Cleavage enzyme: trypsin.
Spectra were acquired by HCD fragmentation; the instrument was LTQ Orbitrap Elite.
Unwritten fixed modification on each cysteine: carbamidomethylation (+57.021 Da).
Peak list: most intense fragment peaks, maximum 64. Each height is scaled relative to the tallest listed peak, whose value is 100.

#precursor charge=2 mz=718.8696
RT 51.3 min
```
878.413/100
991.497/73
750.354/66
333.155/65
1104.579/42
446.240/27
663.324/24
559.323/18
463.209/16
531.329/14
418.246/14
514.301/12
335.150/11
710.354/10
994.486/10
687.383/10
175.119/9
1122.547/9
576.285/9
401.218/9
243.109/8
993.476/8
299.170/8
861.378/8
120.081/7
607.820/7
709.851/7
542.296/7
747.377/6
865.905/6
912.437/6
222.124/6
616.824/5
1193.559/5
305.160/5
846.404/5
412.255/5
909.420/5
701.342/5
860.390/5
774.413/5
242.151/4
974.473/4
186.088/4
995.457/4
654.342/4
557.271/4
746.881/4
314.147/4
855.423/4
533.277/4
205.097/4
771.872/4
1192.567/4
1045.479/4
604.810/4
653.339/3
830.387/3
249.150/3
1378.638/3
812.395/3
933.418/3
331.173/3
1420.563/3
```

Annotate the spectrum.
* 175.119 = y1 +R
* 335.150 = y2 +C
* 463.209 = y3 +Q
* 576.285 = y4 +I
* 663.324 = y5 +S
* 750.354 = y6 +S
* 878.413 = y7 +Q
* 991.497 = y8 +L
* 1104.579 = y9 +L
* 616.824 = y10^2 +Q
* 205.097 = b2 +FG
* 333.155 = b3 +Q
* 446.240 = b4 +L
* 559.323 = b5 +L
* 687.383 = b6 +Q
* 774.413 = b7 +S
* 974.473 = y8-17
* 607.820 = y10-18^2
* 542.296 = b5-17
* 305.160 = a3
* 418.246 = a4
* 531.329 = a5
* 710.354 = precursor-17^2
* 186.088 = internal GQ
* 242.151 = internal QL
* 299.170 = internal GQL
* 412.255 = internal GQLL
* 120.081 = F immonium

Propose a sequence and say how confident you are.
FGQLLQSSIQCR (confidence 0.99)

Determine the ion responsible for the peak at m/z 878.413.
The ion at m/z 878.413 is y7, corresponding to the last 7 residues (QSSIQCR), charge 1+.

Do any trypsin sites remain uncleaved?
Count: 0.

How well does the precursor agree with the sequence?
The deviation from the calculated m/z of 718.8694 is +0.3 ppm.

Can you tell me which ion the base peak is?
Ion y7 is the peak at m/z 878.413: the last 7 residues (QSSIQCR), charge 1+.